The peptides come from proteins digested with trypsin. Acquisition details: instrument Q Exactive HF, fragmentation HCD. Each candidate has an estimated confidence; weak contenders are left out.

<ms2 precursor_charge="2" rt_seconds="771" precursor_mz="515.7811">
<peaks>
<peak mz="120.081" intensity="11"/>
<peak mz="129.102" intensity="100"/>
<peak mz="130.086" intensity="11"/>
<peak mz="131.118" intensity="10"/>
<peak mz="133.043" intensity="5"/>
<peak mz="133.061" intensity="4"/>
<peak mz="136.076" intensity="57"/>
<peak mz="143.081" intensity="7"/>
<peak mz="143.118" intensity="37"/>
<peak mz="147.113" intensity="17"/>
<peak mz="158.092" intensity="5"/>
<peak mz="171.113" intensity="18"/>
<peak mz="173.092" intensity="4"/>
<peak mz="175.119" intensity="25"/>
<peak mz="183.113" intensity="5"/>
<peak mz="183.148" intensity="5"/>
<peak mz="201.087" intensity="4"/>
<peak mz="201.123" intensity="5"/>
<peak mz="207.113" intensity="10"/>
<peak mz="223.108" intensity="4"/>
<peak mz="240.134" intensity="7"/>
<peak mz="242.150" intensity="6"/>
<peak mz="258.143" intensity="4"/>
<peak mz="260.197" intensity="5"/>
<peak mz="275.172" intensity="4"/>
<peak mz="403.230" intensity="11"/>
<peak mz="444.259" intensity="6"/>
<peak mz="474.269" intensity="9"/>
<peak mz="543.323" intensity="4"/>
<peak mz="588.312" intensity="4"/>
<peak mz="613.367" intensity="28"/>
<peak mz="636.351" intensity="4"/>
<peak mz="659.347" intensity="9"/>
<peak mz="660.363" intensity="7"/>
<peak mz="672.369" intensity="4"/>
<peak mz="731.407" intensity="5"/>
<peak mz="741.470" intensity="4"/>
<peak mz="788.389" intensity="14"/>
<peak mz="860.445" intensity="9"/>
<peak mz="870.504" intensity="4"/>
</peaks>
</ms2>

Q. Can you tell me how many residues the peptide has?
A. Peptide length = 11 residues.

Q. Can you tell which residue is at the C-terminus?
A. K, lysine.

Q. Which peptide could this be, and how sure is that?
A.
1) AVEASVAGAQK - 0.99

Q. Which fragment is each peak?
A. y_1+ at 147.113; y_2+ at 275.172; y_4+ at 403.230; y_5+ at 474.269; y_7+ at 660.363; y_8+ at 731.407; y_9+ at 860.445; b_2+ at 171.113; y_1-H2O+ at 129.102; y_1-NH3+ at 130.086; y_2-NH3+ at 258.143; a_2+ at 143.118